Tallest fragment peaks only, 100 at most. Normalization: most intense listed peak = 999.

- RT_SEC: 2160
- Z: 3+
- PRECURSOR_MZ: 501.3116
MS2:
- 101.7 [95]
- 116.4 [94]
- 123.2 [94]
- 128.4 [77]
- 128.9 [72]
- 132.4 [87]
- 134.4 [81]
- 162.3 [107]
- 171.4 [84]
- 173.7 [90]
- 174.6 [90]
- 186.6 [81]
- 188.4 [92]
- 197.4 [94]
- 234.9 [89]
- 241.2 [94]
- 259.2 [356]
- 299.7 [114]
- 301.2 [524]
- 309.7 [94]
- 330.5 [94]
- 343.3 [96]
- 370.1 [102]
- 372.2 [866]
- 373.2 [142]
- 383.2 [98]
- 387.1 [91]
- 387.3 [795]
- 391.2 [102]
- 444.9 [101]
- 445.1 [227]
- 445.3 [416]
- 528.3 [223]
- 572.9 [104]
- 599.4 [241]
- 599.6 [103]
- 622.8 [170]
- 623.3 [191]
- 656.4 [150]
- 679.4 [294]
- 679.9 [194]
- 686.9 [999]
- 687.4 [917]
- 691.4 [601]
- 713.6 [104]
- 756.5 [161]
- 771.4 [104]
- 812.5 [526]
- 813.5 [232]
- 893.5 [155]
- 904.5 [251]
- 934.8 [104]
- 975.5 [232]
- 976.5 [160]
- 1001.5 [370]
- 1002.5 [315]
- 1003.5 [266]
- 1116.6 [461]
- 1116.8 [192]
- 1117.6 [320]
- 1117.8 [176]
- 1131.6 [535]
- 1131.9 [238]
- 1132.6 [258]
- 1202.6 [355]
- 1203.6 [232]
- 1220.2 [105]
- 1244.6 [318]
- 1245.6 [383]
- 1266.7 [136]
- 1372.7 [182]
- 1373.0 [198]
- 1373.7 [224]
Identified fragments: z3 = 301.2, z4 = 372.2, z5 = 528.3, z6 = 691.4, z9 = 904.5, z10 = 1003.5, z11 = 1116.6, z12 = 1244.6, z12^2 = 623.3, z13^2 = 679.4, c2 = 259.2, c3 = 387.3, c5 = 599.4, c6 = 656.4, c8 = 812.5, c9 = 975.5, c10 = 1131.6, c11 = 1202.6, c13 = 1372.7, c13^2 = 686.9
Sequences that fit:
1. KLQLVGVGYRAAVK: 99%
Elemental formula: C69H120N20O17; Calculated monoisotopic mass: 1500.9140 Da; Error: -0.7 ppm; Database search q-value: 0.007; From protein: Large ribosomal subunit protein uL6 (rplF, P0AG57); Residues: 86-99; Order not fixed by the main ion series: V7-G8, A12-V13

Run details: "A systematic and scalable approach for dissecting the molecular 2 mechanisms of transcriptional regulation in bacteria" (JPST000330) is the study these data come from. The sample originates from Escherichia coli. Proteins were subjected to digestion with trypsin. The mass spectrometer used was LTQ Orbitrap Elite, with ETD as the fragmentation method. Fragment masses are of low resolution, good to about 0.5 m/z.